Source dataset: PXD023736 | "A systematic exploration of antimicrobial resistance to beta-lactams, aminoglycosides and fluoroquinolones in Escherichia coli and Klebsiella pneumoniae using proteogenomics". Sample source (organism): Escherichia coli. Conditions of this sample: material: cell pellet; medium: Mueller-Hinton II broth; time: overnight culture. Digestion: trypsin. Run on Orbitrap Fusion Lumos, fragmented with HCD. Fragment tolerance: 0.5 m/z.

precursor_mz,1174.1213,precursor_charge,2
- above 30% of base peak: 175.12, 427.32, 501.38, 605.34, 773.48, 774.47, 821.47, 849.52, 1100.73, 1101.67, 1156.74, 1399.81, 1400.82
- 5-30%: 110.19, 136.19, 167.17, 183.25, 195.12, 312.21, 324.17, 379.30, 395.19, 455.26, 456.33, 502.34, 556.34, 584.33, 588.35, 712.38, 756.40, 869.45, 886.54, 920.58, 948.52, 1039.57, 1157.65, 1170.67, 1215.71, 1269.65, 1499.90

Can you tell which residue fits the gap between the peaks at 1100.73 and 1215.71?
Observed difference: 114.98. Matching residue: aspartate (D). Residue mass: 115.03.

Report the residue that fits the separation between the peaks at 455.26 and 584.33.
The observed gap, 129.07, agrees with the residue mass of glutamate (E), 129.04.

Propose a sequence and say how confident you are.
FIGHEQHVALDTLLPAPEFGR (highly likely, 90%)

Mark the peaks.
[(110.19, "imm. H"), (175.12, "y1"), (379.30, "y3"), (427.32, "a4"), (455.26, "b4"), (556.34, "a5"), (584.33, "b5"), (588.35, "y5-NH3"), (605.34, "y5"), (712.38, "b6"), (756.40, "y7-NH3"), (773.48, "y7"), (774.47, "y7 isotope"), (821.47, "a7"), (849.52, "b7"), (869.45, "y8-NH3"), (886.54, "y8"), (920.58, "a8 or b17++"), (948.52, "b8"), (1100.73, "y10"), (1101.67, "y10 isotope"), (1215.71, "y11"), (1399.81, "y13"), (1400.82, "y13 isotope")]

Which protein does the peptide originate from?
Erythronate-4-phosphate dehydrogenase (pdxB, Q8XCR0), residues 277 to 297.

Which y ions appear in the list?
y1, y3, y5, y7, y8, y10, y11 and y13.

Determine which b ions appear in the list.
b4, b5, b6, b7 and b8.